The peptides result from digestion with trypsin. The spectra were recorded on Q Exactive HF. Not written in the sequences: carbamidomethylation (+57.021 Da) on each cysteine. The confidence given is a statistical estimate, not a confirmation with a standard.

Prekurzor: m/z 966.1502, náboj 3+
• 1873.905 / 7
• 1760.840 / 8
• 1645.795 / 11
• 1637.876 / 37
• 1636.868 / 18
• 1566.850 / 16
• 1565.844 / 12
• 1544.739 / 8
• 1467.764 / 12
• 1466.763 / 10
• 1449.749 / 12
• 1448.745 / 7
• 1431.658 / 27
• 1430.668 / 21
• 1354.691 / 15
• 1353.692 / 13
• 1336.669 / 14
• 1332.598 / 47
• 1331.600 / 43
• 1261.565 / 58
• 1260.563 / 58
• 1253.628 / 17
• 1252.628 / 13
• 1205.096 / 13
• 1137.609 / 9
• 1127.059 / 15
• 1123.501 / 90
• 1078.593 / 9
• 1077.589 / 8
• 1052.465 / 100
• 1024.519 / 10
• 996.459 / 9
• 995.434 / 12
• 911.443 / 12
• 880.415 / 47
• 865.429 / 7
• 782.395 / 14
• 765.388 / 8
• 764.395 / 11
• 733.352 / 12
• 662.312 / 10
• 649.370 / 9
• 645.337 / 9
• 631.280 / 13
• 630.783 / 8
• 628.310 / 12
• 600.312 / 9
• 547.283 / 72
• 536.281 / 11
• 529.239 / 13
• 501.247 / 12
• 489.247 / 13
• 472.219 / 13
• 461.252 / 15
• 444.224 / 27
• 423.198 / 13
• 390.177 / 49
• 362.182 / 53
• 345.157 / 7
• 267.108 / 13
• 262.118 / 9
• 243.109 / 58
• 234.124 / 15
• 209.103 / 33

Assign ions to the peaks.
547.283  y5+
662.312  y6+
733.352  y7+
880.415  y8+
995.434  y9+
1052.465  y10+
1123.501  y11+
1260.563  y12+
630.783  y12++
1331.600  y13+
1430.668  y14+
243.109  b3+
390.177  b4+
489.247  b5+
645.337  b7+
782.395  b8+
911.443  b9+
1024.519  b10+
1137.609  b11+
1252.628  b12+
1353.692  b13+
1466.763  b14+
1565.844  b15+
1636.868  b16+
472.219  b5-NH3+
529.239  b6-NH3+
628.310  b7-NH3+
1336.669  b13-NH3+
1448.745  b14-H2O+
1449.749  b14-NH3+
362.182  a4+
461.252  a5+
209.103  int AH
234.124  int NF-CO
262.118  int NF
267.108  int HE
423.198  int GVHE
1253.628  b12+ isotope
1261.565  y12+ isotope
1332.598  y13+ isotope
1354.691  b13+ isotope
1467.764  b14+ isotope
1566.850  b15+ isotope

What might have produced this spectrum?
{"GANFVGVHELLDTIVAHAGDFADTAAER": 0.99}

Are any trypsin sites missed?
None present.